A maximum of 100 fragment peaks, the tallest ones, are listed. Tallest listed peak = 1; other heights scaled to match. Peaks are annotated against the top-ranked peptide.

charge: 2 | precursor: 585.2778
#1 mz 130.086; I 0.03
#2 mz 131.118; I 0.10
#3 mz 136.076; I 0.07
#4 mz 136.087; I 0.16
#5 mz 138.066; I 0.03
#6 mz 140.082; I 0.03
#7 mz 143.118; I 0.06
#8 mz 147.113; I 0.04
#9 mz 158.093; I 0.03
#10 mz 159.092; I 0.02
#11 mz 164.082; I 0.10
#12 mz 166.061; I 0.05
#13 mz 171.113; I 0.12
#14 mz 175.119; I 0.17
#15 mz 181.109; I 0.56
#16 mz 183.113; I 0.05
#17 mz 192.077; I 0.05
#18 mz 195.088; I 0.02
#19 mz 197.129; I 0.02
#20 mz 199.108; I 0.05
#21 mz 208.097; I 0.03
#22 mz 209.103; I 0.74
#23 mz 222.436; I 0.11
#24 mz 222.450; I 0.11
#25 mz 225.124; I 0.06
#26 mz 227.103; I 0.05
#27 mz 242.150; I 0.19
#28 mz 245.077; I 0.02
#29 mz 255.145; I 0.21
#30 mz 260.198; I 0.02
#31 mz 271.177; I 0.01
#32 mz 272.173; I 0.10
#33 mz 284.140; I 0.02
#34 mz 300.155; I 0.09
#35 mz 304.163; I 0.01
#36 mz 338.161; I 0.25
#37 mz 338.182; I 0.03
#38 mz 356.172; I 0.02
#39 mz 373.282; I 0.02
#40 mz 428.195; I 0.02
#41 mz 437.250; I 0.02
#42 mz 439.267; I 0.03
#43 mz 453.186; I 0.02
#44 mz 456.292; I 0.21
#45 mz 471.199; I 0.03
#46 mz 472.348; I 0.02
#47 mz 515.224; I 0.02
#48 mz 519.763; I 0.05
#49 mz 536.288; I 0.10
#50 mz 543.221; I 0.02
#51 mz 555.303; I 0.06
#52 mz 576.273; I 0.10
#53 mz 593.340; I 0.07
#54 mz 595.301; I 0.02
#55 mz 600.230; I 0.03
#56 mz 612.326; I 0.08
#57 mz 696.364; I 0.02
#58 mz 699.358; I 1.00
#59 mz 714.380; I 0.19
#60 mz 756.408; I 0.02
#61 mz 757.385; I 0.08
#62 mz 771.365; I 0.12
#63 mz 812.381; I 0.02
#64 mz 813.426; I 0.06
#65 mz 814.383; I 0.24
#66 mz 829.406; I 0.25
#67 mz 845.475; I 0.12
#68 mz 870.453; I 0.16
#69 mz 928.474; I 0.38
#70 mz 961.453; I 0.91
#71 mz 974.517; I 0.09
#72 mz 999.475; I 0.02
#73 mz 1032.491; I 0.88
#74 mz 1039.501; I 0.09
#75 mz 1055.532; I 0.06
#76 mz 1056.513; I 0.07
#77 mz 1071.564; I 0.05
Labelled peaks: [(175.119, "y1 +R"), (272.173, "y2 +P"), (555.303, "y4 +PW"), (612.326, "y5 +G"), (699.358, "y6 +S"), (814.383, "y7 +D"), (961.453, "y8 +F"), (1032.491, "y9 +A"), (209.103, "b2 +HA"), (356.172, "b3 +F"), (471.199, "b4 +D"), (158.093, "y1-NH3"), (255.145, "y2-NH3"), (595.301, "y5-NH3"), (338.161, "b3-H2O"), (453.186, "b4-H2O"), (181.109, "a2"), (576.273, "parent-H2O^2+"), (284.140, "internal-PW"), (428.195, "internal-SGPW"), (159.092, "immonium W")]
Assignment: HAFDSGPWPR
Assignment confidence: 0.99
Other contenders: none
Molecular formula: C54H72N16O14; Calculated mass: 1168.5414 Da; Precursor error: -0.3 ppm; Explained intensity: 57%; Backbone bonds with an ion: 8 of 9; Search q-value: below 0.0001; Order taken from the database: P7-W8

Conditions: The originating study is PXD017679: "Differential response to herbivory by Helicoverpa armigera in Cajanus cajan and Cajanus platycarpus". Organism of origin: Cajanus cajan. Recorded for this sample: material: leaf. Protease used: trypsin. Acquired on Q Exactive HF.